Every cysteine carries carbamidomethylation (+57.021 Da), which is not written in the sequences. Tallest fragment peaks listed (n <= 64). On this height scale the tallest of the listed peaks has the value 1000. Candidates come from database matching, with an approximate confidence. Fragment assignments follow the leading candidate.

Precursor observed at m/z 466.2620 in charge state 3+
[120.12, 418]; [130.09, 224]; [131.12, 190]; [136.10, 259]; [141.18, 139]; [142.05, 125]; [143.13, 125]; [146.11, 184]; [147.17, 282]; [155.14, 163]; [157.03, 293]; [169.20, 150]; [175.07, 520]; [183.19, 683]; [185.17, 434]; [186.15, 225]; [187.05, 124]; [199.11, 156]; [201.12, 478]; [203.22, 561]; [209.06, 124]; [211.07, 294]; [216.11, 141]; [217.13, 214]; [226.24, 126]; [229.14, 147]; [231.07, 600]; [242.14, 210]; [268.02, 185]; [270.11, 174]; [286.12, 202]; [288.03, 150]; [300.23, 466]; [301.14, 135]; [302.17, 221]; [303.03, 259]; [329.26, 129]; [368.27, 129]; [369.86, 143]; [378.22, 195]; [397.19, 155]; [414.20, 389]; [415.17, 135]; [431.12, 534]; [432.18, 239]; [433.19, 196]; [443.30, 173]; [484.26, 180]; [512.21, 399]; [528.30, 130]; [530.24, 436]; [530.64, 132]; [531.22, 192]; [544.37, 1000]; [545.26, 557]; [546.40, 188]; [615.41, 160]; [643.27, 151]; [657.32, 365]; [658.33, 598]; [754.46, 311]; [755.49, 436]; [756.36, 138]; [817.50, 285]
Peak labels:
* 175.07 = y1+
* 303.03 = y2+
* 431.12 = y3+
* 216.11 = y3++
* 544.37 = y4+
* 657.32 = y5+
* 329.26 = y5++
* 754.46 = y6+
* 378.22 = y6++
* 231.07 = b2+
* 302.17 = b3+
* 530.24 = b5+
* 643.27 = b6+
* 484.26 = b9++
* 157.03 = y1-H2O+
* 286.12 = y2-NH3+
* 397.19 = b4-H2O+
* 512.21 = b5-H2O+
* 203.22 = a2+
Possible identities: {"TEALDIPLLQQR": "secure, 99%"}
Calculated mass: 1395.7722 Da; Bonds covered: 9 of 11; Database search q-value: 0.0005; Order not shown by the fragments: T1-E2, L4-D5

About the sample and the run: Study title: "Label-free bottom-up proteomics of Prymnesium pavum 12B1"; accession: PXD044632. Organism of origin: Prymnesium parvum. Recorded for this sample: strain: 12B1; material: lyophilized cell pellet; extract: tryptic peptides (urea/SDS lysate). Digestion protease: trypsin. Precursors were fragmented using HCD; instrument: Orbitrap Fusion. Fragment tolerance: 0.5 m/z.